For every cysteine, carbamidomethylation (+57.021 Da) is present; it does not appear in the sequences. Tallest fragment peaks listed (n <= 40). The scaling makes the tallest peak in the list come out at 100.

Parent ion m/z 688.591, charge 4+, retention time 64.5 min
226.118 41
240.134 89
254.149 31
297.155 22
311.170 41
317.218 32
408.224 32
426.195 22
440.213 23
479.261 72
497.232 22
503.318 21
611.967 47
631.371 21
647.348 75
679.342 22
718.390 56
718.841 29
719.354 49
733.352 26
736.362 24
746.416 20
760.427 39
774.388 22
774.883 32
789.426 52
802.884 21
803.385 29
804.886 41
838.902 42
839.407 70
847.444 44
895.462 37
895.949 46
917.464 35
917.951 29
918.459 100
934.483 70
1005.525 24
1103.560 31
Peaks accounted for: 226.118 internal PQ | 240.134 b3 | 297.155 internal PQA | 311.170 internal APAA | 317.218 y3 | 408.224 b5 | 426.195 internal AEPQ | 440.213 internal PAAAE | 479.261 b6 | 503.318 y5 | 631.371 y6 | 647.348 b8 | 718.390 b9 | 760.427 y7 | 789.426 b10 | 804.886 y17^2+ | 847.444 y8 | 917.464 y19^2+ | 918.459 b11 | 934.483 y9 | 1005.525 y10
Peptide: APAPAAPAAAEPQAEAPAAAASSEQSVAVK with a sodium ion in place of a proton (+21.982 Da) (unlocalised)
Certainty: 0.90
Protein match: Brain acid soluble protein 1 (Basp1, Q91XV3)
Neutral mass: 2750.335 Da

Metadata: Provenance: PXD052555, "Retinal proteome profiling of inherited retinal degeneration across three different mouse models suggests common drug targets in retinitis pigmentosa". Organism of origin: Mus musculus. Sample details: material: retina; genotype: wild type; health: healthy; time: postnatal day 38; setting: dark rearing to postnatal day 28, then cyclic light rearing for 9 days; sex: female. enzyme=trypsin. The measurements used Q Exactive as the mass spectrometer and HCD for fragmentation.